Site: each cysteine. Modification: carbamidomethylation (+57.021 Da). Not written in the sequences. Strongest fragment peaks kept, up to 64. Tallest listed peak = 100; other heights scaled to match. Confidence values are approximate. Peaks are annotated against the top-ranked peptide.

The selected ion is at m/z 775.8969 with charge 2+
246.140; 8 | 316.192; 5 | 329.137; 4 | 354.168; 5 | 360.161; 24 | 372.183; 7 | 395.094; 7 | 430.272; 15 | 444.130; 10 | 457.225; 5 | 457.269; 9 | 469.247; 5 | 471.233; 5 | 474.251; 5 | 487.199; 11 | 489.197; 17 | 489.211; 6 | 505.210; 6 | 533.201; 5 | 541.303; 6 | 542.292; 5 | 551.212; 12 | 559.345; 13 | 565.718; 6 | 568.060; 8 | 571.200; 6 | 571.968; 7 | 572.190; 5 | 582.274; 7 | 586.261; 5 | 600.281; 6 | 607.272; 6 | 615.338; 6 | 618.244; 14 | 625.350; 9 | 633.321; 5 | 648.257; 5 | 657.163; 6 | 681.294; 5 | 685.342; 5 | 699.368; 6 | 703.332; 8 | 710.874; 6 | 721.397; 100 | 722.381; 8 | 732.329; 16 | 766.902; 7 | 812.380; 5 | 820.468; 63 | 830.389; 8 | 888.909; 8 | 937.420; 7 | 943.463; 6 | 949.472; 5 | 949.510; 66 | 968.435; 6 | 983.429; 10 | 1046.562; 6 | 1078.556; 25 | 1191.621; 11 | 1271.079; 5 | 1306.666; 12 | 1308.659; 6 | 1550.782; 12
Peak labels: 360.161 (b3), 430.272 (y4), 541.303 (y5-NH3), 721.397 (y6), 766.902 (precursor-H2O²⁺), 812.380 (b7-H2O), 820.468 (y7), 830.389 (b7), 949.510 (y8), 1078.556 (y9), 1191.621 (y10), 1306.666 (y11), 1550.782 (precursor)
Ranked matches: {"LMDLEEVYQAALR": 0.99}
Modified residues: none; Chemical formula: C68H111N17O22S; Mass error: -1.1 ppm; Explained intensity: 49%; Backbone bonds with an ion: 7 of 12; Protein's organism: Chlamydomonas reinhardtii; Neutral mass: 1549.779 Da

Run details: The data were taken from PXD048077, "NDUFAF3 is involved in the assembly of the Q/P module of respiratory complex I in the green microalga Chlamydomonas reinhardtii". In terms of species, the sample is from Chlamydomonas reinhardtii. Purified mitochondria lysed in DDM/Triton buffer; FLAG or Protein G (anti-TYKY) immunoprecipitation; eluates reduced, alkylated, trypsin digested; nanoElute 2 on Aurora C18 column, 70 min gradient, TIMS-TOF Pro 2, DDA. The proteins had been digested by trypsin. Note that the instrument was Q Exactive.